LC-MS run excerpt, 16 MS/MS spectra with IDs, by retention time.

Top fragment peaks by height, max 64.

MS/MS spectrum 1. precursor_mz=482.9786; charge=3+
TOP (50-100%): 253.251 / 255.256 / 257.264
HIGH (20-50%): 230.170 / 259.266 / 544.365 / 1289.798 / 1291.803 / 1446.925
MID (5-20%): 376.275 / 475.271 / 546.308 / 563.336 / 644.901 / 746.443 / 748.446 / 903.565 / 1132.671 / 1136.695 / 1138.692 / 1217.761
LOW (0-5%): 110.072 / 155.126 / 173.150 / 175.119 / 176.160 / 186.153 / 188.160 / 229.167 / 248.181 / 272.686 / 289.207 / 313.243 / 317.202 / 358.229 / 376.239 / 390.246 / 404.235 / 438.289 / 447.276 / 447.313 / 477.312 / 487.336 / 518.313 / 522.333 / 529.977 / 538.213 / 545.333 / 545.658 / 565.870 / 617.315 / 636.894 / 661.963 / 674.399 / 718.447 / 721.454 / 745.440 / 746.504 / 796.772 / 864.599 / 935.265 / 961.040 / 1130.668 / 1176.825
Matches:
- (tmt)-SSAAK(tmt)PAK(tmt)	90%
Bonds covered: 7 of 7
Peak identities: 376.275: y1; 447.313: y2; 544.365: y3; 272.686: y3++; 565.870: y7++; 317.202: b1; 404.235: b2; 475.271: b3; 546.308: b4; 903.565: b5; 289.207: a1; 376.239: a2; 447.276: a3; 518.313: a4; 1446.925: prec; 230.170: tag ion

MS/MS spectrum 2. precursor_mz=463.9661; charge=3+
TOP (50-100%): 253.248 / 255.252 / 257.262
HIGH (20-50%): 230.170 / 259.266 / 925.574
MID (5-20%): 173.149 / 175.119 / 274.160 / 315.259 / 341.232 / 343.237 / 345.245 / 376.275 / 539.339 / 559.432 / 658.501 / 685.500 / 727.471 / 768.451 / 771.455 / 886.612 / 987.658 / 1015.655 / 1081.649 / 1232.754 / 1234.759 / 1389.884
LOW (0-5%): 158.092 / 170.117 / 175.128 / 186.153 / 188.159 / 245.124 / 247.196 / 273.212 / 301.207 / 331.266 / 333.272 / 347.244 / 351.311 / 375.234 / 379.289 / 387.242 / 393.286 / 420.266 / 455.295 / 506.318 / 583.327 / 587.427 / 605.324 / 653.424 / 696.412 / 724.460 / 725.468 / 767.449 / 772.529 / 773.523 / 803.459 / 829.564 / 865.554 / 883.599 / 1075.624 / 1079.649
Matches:
- (tmt)-K(tmt)VVTELSR	90%
Bonds covered: 5 of 7
Peak identities: 175.119: y1; 375.234: y3; 605.324: y5; 803.459: y7; 587.427: b1; 393.286: b3++; 886.612: b4; 1015.655: b5; 158.092: y1-NH3; 245.124: y2-NH3; 559.432: a1; 658.501: a2; 987.658: a5; 1389.884: prec; 230.170: tag ion

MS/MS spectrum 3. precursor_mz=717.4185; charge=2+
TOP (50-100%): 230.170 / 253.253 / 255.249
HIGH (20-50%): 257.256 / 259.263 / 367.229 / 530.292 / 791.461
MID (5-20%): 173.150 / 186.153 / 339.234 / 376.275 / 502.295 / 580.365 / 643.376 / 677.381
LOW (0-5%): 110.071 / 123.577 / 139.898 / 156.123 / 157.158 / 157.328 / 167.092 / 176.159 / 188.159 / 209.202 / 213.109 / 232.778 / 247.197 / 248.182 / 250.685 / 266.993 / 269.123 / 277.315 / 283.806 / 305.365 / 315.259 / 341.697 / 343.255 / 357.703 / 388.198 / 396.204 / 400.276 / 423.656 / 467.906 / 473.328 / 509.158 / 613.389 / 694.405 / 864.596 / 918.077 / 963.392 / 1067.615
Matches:
- (tmt)-HYLPNGFK(tmt)	99%
Bonds covered: 6 of 7
Peak identities: 376.275: y1; 580.365: y3; 694.405: y4; 791.461: y5; 1067.615: y7; 367.229: b1; 530.292: b2; 643.376: b3; 677.381: y4-NH3; 339.234: a1; 502.295: a2; 269.123: int PNG; 110.071: immonium H; 230.170: tag ion

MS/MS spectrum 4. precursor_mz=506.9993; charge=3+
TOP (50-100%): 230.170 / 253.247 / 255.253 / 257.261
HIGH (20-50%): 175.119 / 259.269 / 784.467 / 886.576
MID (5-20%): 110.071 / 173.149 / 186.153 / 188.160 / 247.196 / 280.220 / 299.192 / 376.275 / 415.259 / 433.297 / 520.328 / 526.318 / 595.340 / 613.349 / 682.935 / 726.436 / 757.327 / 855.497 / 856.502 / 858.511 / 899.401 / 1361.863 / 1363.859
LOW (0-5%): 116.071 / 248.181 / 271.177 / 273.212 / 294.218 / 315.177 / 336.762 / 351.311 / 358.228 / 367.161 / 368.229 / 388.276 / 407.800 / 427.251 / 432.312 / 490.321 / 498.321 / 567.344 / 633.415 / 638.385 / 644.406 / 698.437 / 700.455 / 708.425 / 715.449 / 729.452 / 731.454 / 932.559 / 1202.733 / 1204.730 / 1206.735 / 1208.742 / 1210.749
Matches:
- (tmt)-K(tmt)LADLSGK(tmt)	90%
Bonds covered: 5 of 7
Organism: Pisum sativum
Peak identities: 376.275: y1; 433.297: y2; 520.328: y3; 633.415: y4; 932.559: y7; 294.218: b1++; 886.576: b4; 230.170: tag ion

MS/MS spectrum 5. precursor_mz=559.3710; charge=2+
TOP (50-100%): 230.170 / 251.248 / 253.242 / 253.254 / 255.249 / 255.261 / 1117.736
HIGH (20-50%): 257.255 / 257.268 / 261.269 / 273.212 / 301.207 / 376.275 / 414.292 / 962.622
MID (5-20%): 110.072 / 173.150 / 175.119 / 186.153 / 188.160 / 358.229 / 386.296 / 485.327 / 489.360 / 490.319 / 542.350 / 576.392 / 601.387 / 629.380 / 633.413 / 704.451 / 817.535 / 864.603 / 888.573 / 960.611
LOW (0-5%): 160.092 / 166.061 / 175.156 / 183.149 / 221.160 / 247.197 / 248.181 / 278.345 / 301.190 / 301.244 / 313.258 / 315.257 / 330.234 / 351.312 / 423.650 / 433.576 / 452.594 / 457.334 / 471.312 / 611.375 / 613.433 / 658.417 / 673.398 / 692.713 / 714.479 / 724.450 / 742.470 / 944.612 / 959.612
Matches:
- (tmt)-ALAGSLK(tmt)	99%
Bonds covered: 6 of 6
Organism: Pisum sativum
Peak identities: 376.275: y1; 489.360: y2; 576.392: y3; 633.413: y4; 704.451: y5; 817.535: y6; 301.207: b1; 414.292: b2; 485.327: b3; 542.350: b4; 629.380: b5; 742.470: b6; 611.375: b5-H2O; 724.450: b6-H2O; 273.212: a1; 386.296: a2; 457.334: a3; 601.387: a5; 1117.736: prec; 230.170: tag ion

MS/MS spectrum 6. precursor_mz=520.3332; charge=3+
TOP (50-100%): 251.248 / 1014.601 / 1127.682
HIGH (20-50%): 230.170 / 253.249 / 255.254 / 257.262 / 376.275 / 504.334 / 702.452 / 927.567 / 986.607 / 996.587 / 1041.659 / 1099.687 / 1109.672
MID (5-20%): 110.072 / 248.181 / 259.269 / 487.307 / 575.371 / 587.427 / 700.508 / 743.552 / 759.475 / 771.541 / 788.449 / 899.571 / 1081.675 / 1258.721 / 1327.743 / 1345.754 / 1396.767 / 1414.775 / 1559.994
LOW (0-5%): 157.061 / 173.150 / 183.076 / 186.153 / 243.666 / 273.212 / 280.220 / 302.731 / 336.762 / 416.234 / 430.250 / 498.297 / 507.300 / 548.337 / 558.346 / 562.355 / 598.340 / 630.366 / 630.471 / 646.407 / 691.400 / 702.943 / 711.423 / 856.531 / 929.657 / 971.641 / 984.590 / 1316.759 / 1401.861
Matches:
- (tmt)-K(tmt)LAPEWK(tmt)	90%
Bonds covered: 6 of 6
Organism: Pisum sativum
Peak identities: 376.275: y1; 562.355: y2; 691.400: y3; 788.449: y4; 430.250: y5++; 587.427: b1; 700.508: b2; 771.541: b3; 743.552: a3; 230.170: tag ion
Further peaks fit a co-eluting peptide: (tmt)-K(tmt)DGPASLMSSAAQK(tmt), 4+, precursor 520.30. Ions: 504.334: y2; 575.371: y3; 646.407: y4; 702.452: b2; 759.475: b3; 856.531: b4; 927.567: b5; 1014.601: b6; 1127.682: b7; 1258.721: b8; 1345.754: b9

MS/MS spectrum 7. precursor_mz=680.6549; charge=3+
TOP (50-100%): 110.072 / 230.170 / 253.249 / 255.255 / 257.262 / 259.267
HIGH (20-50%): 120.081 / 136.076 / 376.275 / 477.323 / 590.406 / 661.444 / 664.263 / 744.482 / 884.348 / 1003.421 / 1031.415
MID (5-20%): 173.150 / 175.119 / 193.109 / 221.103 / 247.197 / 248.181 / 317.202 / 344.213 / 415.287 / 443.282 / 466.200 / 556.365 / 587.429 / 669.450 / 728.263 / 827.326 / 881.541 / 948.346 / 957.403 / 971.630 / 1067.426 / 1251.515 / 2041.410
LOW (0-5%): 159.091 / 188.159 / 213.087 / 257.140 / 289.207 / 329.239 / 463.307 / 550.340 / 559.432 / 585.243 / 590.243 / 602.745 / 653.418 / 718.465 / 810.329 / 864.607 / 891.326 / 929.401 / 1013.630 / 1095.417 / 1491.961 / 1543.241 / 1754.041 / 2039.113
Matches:
- [+229.1629]-SC[+45.9877]M[+15.9949]DYGFHM[+15.9949]AITK[+229.1629]	90%
Peak identities: 376.275: y1; 477.323: y2; 590.406: y3; 661.444: y4; 317.202: b1; 466.200: b2; 728.263: b4; 891.326: b5; 948.346: b6; 1095.417: b7; 744.482: y5-CH4SO; 881.541: y6-CH4SO; 664.263: b4-CH4SO; 827.326: b5-CH4SO; 884.348: b6-CH4SO; 1031.415: b7-CH4SO; 289.207: a1; 585.243: a3; 1067.426: a7; 110.072: immonium H; 120.081: immonium F; 136.076: immonium Y; 230.170: tag ion

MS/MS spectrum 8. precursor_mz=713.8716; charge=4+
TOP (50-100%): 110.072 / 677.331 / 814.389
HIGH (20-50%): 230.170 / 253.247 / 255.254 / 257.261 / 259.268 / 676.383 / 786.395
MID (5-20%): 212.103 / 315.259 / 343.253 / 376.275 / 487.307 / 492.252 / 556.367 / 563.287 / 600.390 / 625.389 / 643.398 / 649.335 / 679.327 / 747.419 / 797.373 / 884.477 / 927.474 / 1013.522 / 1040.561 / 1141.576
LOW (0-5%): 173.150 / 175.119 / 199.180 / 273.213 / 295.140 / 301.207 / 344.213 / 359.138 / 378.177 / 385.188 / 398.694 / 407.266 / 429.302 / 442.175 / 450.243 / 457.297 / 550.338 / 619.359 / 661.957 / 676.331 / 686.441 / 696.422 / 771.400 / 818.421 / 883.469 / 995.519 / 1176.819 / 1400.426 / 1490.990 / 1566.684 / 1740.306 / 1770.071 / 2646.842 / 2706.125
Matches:
- [+229.1629]-IC[+45.9877]ANHLILPNM[+15.9949]TVQEHAGNEK[+229.1629]	90%
Organism: Pisum sativum
Peak identities: 376.275: y1; 619.359: y3; 676.383: y4; 747.419: y5; 884.477: y6; 1013.522: y7; 1141.576: y8; 343.253: b1; 492.252: b2; 563.287: b3; 677.331: b4; 814.389: b5; 927.474: b6; 1040.561: b7; 487.307: y2-H2O; 995.519: y7-H2O; 398.694: b5-H2O++; 315.259: a1; 649.335: a4; 786.395: a5; 212.103: int PN; 359.138: int PNM[+15.9949]; 110.072: immonium H; 230.170: tag ion

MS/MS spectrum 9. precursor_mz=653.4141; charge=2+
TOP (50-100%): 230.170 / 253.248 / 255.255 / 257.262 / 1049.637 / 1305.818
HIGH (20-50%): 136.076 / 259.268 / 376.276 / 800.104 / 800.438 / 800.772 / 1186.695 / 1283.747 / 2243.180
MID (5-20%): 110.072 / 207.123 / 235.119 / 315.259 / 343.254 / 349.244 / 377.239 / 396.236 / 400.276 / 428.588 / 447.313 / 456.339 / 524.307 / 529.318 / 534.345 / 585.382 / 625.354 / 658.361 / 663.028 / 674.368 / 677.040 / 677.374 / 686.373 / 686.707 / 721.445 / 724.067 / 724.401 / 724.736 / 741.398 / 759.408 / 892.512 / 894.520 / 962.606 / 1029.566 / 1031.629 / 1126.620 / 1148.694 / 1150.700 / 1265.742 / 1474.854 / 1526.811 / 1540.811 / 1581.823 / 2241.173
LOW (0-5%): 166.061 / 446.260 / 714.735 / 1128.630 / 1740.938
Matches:
- (tmt)-LLEPFTK(tmt)	85%
Bonds covered: 4 of 6
Peak identities: 376.276: y1; 721.445: y4; 343.254: b1; 456.339: b2; 585.382: b3; 315.259: a1; 1305.818: prec; 230.170: tag ion

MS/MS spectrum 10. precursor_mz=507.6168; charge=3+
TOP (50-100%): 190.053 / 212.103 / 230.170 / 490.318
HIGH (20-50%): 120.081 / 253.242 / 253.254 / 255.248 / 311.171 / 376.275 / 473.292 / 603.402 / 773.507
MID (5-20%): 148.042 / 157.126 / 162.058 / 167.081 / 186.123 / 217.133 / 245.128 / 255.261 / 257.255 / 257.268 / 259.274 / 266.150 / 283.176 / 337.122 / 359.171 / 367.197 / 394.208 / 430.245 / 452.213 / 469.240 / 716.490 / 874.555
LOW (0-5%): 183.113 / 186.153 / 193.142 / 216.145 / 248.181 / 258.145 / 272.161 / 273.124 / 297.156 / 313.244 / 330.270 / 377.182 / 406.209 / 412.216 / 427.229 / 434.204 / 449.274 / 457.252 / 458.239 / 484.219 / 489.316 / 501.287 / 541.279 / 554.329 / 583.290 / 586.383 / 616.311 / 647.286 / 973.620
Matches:
- (ac)-M(ox)FPNVTGLLNK(tmt)	99%
Bonds covered: 9 of 10
Peak identities: 376.275: y1; 490.318: y2; 603.402: y3; 716.490: y4; 773.507: y5; 874.555: y6; 973.620: y7; 190.053: b1; 337.122: b2; 647.286: b5; 473.292: y2-NH3; 273.124: b2-CH4SO; 484.219: b4-CH4SO; 583.290: b5-CH4SO; 162.058: a1; 212.103: int PN; 217.133: int FP-CO; 245.128: int FP; 258.145: int VTG; 272.161: int TGL; 311.171: int PNV; 359.171: int FPN; 412.216: int PNVT; 458.239: int FPNV; 469.240: int PNVTG; 120.081: immonium F; 230.170: tag ion

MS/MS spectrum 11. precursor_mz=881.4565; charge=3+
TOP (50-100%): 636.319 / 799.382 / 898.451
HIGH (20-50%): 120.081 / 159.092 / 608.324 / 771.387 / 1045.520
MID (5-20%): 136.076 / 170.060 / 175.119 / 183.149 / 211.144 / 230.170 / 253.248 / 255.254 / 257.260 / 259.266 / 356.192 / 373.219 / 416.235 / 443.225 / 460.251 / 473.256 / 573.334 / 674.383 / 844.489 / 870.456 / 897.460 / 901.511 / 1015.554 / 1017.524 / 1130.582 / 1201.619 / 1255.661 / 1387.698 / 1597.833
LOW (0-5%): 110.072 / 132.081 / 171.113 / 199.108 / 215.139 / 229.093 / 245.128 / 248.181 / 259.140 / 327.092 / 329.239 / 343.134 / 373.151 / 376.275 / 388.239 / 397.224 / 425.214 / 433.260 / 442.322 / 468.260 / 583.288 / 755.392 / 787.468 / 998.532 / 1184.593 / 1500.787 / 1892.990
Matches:
- (tmt)-GEGYYVFPLWADNGGITLSPTR	99%
Bonds covered: 19 of 21
Organism: Pisum sativum
Peak identities: 175.119: y1; 373.219: y3; 460.251: y4; 573.334: y5; 674.383: y6; 787.468: y7; 844.489: y8; 901.511: y9; 1015.554: y10; 1130.582: y11; 1201.619: y12; 1387.698: y13; 1500.787: y14; 1597.833: y15; 416.235: b2; 473.256: b3; 636.319: b4; 799.382: b5; 898.451: b6; 1045.520: b7; 1255.661: b9; 259.140: y2-NH3; 356.192: y3-NH3; 443.225: y4-NH3; 998.532: y10-NH3; 1184.593: y12-NH3; 388.239: a2; 608.324: a4; 771.387: a5; 870.456: a6; 1017.524: a7; 171.113: int GI; 183.149: int PL-CO; 199.108: int PT; 211.144: int PL; 215.139: int IT; 229.093: int NGG; 245.128: int FP; 373.151: int WAD; 397.224: int PLW; 468.260: int PLWA; 583.288: int PLWAD; 120.081: immonium F; 136.076: immonium Y; 159.092: immonium W; 230.170: tag ion

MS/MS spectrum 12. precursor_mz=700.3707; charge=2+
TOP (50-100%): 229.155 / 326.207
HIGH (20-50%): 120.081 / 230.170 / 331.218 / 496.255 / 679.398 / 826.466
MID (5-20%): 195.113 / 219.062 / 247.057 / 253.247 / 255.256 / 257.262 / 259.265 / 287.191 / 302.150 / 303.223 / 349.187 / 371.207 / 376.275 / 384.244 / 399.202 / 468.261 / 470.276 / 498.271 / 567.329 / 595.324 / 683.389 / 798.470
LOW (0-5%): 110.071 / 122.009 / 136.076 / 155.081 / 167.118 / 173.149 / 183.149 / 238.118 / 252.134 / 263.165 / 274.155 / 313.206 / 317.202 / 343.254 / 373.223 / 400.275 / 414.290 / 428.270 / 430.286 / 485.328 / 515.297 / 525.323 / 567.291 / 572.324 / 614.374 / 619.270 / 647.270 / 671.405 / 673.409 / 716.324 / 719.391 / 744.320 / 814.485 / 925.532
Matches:
- [+229.1629]-TPPPGFVC[+45.9877]PPL	90%
Organism: Pisum sativum
Peak identities: 229.155: y2; 326.207: y3; 331.218: b1; 428.270: b2; 525.323: b3; 679.398: b5; 826.466: b6; 925.532: b7; 303.223: a1; 400.275: a2; 798.470: a6; 155.081: int PG; 167.118: int PP-CO; 195.113: int PP; 219.062: int C[+45.9877]P-CO; 247.057: int C[+45.9877]P; 252.134: int PPG; 302.150: int PGF; 349.187: int PPPG; 399.202: int PPGF; 496.255: int PPPGF; 498.271: int PPGFV; 595.324: int PPPGFV; 647.270: int PPGFVC[+45.9877]; 120.081: immonium F; 230.170: tag ion

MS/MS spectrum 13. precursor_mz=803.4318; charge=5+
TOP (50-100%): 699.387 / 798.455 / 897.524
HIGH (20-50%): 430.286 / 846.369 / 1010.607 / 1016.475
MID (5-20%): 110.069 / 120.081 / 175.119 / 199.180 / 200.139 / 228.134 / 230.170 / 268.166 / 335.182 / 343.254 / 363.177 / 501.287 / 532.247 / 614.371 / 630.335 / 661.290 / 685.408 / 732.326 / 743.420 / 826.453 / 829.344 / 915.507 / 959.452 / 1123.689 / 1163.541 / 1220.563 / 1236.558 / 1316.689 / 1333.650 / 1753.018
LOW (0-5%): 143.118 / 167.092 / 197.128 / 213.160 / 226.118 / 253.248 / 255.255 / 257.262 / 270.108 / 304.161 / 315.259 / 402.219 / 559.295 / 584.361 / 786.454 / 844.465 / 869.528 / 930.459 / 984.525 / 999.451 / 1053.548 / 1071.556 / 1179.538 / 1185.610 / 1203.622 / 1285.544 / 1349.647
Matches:
- (tmt)-LSPGDVVIIPAGHPVAITASSNLNLLAFGINAENNER	90%
Bonds covered: 18 of 36
Organism: Lathyrus oleraceus
Peak identities: 175.119: y1; 304.161: y2; 532.247: y4; 661.290: y5; 732.326: y6; 846.369: y7; 959.452: y8; 1016.475: y9; 1163.541: y10; 343.254: b1; 430.286: b2; 584.361: b4; 699.387: b5; 798.455: b6; 897.524: b7; 1010.607: b8; 1123.689: b9; 1753.018: b16; 829.344: y7-NH3; 999.451: y9-NH3; 315.259: a1; 869.528: a7; 197.128: int PV; 200.139: int NL-CO; 213.160: int VI; 226.118: int PAG; 228.134: int NL; 268.166: int PVA; 270.108: int PGD; 363.177: int PAGH; 559.295: int PAGHPV; 110.069: immonium H; 120.081: immonium F; 230.170: tag ion

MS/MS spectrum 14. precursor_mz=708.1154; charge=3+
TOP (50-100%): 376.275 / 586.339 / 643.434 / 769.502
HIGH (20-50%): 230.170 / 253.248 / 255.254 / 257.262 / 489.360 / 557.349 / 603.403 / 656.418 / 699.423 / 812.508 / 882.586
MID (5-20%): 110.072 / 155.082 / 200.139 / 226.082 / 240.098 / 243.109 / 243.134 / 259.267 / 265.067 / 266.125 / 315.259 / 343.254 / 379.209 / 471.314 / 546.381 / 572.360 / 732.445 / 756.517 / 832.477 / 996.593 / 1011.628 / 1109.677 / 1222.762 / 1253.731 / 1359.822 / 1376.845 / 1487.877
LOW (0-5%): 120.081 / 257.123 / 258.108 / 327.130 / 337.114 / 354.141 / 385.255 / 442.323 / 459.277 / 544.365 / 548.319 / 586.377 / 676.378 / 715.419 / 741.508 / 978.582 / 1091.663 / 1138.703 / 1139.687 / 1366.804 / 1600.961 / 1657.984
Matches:
- (tmt)-IVDVLIEQNIIPGIK(tmt)	99%
Bonds covered: 14 of 14
Peak identities: 376.275: y1; 489.360: y2; 546.381: y3; 643.434: y4; 756.517: y5; 343.254: b1; 442.323: b2; 557.349: b3; 656.418: b4; 769.502: b5; 882.586: b6; 1011.628: b7; 1139.687: b8; 1253.731: b9; 1366.804: b10; 315.259: a1; 741.508: a5; 155.082: int PG; 240.098: int EQ-H2O; 243.109: int QN; 243.134: int IE; 258.108: int EQ; 230.170: tag ion
Further peaks fit a co-eluting peptide: (tmt)-LQDILPSIIHQLGPDNLENLK(tmt), 4+, precursor 707.92. Ions: 471.314: b2; 586.339: b3; 603.403: y3; 699.423: b4; 732.445: y4; 812.508: b5; 996.593: b7; 1109.677: b8; 1222.762: b9; 1359.822: b10; 1487.877: b11; 1600.961: b12; 1657.984: b13

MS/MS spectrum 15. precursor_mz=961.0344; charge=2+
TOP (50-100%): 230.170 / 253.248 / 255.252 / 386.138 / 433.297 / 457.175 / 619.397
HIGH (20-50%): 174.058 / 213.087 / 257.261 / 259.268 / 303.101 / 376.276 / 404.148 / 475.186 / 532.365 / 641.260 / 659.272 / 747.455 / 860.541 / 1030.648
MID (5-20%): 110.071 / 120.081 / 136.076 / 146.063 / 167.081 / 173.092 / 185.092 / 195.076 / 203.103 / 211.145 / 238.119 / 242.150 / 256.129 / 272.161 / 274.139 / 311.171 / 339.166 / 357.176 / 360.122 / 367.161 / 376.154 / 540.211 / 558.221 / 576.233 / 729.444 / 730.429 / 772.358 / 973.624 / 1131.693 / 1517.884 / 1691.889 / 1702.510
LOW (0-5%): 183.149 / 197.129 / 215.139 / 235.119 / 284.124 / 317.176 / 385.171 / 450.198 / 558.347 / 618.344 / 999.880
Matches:
- (ac)-METATTLTGLLQSVGK(tmt)	99%
Bonds covered: 14 of 15
Organism: Pisum sativum
Peak identities: 376.276: y1; 433.297: y2; 532.365: y3; 619.397: y4; 747.455: y5; 860.541: y6; 973.624: y7; 1030.648: y8; 1131.693: y9; 174.058: b1; 303.101: b2; 404.148: b3; 475.186: b4; 576.233: b5; 729.444: y5-H2O; 730.429: y5-NH3; 386.138: b3-H2O; 457.175: b4-H2O; 558.221: b5-H2O; 659.272: b6-H2O; 772.358: b7-H2O; 146.063: a1; 376.154: a3; 173.092: int TA; 185.092: int TT-H2O; 197.129: int TL-H2O; 203.103: int TT; 215.139: int TL; 242.150: int LQ; 256.129: int TAT-H2O; 272.161: int LTG; 274.139: int TAT; 230.170: tag ion

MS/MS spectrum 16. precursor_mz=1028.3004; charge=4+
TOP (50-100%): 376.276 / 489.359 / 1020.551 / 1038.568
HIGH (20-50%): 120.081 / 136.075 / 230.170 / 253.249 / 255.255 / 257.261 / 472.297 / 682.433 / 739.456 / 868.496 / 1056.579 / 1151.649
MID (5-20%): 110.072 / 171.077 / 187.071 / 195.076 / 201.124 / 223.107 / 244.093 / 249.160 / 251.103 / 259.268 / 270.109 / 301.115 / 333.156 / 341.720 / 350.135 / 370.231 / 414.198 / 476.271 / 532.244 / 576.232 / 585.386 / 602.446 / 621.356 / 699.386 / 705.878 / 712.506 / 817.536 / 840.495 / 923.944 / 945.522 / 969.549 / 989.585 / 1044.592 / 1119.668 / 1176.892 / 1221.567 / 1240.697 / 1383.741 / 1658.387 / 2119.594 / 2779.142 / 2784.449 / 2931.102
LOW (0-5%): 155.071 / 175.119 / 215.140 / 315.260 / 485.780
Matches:
- (tmt)-IEPLGETSIASTISYLDNAFVYIGSSYGDSQLIK(tmt)	90%
Bonds covered: 14 of 33
Organism: Pisum sativum
Peak identities: 376.276: y1; 489.359: y2; 602.446: y3; 817.536: y5; 989.585: y7; 1383.741: y11; 472.297: b2; 682.433: b4; 739.456: b5; 868.496: b6; 969.549: b7; 1056.579: b8; 1240.697: b10; 2784.449: b24; 1038.568: b8-H2O; 1151.649: b9-H2O; 315.260: a1; 187.071: int GE; 201.124: int SI; 215.140: int TI; 223.107: int SY-CO; 251.103: int SY; 301.115: int DNA; 333.156: int NAF; 414.198: int LDNA; 120.081: immonium F; 136.075: immonium Y; 230.170: tag ion

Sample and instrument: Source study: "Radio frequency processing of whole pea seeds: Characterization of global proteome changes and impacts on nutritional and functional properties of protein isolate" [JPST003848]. Species of origin: Lathyrus oleraceus subsp. oleraceus. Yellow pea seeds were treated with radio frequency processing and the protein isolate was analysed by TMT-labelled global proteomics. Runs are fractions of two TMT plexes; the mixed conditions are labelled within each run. Conditions of this sample: material: seed protein isolate. Enzyme: trypsin. Acquisition instrument: Q Exactive.